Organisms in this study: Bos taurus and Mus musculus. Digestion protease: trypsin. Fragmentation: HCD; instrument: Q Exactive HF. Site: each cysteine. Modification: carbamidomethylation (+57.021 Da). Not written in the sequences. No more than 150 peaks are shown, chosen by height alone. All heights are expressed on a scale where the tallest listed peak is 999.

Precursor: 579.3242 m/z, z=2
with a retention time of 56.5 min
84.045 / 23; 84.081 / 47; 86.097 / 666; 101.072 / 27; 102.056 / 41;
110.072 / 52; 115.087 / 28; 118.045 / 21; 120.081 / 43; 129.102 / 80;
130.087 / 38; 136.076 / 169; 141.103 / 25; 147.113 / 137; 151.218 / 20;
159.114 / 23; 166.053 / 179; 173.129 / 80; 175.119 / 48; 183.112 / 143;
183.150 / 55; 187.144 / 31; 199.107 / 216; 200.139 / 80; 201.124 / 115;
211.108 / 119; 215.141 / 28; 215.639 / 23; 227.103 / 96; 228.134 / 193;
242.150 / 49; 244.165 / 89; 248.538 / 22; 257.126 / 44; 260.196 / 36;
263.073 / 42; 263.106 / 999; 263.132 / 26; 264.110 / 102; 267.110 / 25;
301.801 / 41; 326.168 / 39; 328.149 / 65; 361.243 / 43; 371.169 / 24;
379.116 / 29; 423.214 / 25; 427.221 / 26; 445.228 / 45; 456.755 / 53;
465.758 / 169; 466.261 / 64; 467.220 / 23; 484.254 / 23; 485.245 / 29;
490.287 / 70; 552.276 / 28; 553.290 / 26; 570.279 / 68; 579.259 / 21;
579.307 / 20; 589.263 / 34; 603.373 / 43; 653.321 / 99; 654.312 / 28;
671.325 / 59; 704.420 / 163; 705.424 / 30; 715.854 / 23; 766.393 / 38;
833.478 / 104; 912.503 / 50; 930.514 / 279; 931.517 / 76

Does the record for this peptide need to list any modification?
No reportable modification.

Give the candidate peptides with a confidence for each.
INPETLETIK
Posterior probability: 99%

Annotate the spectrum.
147.113 -> y1+ | 260.196 -> y2+ | 361.243 -> y3+ | 490.287 -> y4+ | 603.373 -> y5+ | 704.420 -> y6+ | 930.514 -> y8+ | 465.758 -> y8++ | 228.134 -> b2+ | 129.102 -> y1-H2O+ | 130.087 -> y1-NH3+ | 912.503 -> y8-H2O+ | 456.755 -> y8-H2O++ | 211.108 -> b2-NH3+ | 200.139 -> a2+ | 328.149 -> int(PET) | 445.228 -> int(TLET) | 570.279 -> int(PETLE) | 671.325 -> int(PETLET) | 84.045 -> immonium E-H2O | 84.081 -> immonium K-NH3 | 86.097 -> immonium L/I | 102.056 -> immonium E | 466.261 -> y8++ M+1 | 705.424 -> y6+ M+1 | 931.517 -> y8+ M+1

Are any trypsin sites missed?
None present.

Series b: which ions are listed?
b2.

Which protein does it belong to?
Retinoid isomerohydrolase (Rpe65, Q91ZQ5, Mus musculus), residues 155 to 164.

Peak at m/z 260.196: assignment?
The signal at m/z 260.196 is annotated y2+: the last 2 residues (IK), charge 1+.